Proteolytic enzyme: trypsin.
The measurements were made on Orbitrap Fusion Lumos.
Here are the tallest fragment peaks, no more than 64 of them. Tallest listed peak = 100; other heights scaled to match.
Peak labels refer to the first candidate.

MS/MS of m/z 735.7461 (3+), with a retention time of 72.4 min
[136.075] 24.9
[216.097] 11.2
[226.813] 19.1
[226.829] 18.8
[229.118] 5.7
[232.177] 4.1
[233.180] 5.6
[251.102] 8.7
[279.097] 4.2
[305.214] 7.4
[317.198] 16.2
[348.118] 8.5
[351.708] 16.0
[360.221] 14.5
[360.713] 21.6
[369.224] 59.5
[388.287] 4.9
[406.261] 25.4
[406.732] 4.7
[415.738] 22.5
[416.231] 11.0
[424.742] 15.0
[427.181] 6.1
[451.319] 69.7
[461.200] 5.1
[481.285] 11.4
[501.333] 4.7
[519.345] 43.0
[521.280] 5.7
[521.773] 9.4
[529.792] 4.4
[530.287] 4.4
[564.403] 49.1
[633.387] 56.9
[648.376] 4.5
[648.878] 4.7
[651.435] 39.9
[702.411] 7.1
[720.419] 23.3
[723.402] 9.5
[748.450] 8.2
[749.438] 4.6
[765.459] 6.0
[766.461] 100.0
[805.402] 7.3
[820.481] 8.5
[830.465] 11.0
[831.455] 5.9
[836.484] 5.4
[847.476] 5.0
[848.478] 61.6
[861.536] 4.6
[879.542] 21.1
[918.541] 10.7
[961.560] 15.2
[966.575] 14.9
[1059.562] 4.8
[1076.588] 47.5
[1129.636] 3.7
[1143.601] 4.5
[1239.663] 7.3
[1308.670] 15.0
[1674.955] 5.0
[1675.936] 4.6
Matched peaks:
- y1 +K(+304.21), 451.319
- y2 +L, 564.403
- y3 +S, 651.435
- y4 +N(+0.98), 766.461
- y5 +L, 879.542
- y6 +S, 966.575
- y7 +Y, 1129.636
- b1 +(+304.21)-T, 406.261
- b2 +I, 519.345
- b3 +N, 633.387
- b4 +S, 720.419
- b5 +Q, 848.478
- b6 +L, 961.560
- b7 +D, 1076.588
- y4-H2O, 748.450
- y4-NH3, 749.438
- y5-H2O, 861.536
- b2-H2O, 501.333
- b4-H2O, 702.411
- b5-H2O, 830.465
- b5-NH3, 831.455
- b7-NH3, 1059.562
- b9-H2O, 1308.670
- a5, 820.481
- SQ internal, 216.097
- LD internal, 229.118
- YS internal, 251.102
- DY internal, 279.097
- imm(Y), 136.075
- whole tag, 305.214
First choice: (+304.21)-TINSQLDYSLN(+0.98)SLK(+304.21)
Est. probability: 99%
Molecular formula: C85[13C]14H163N19[15N]4O32; Calculated mass: 2204.2186 Da; Error: -0.9 ppm; Bonds covered: 13 of 13; Measured neutral mass: 2204.216 Da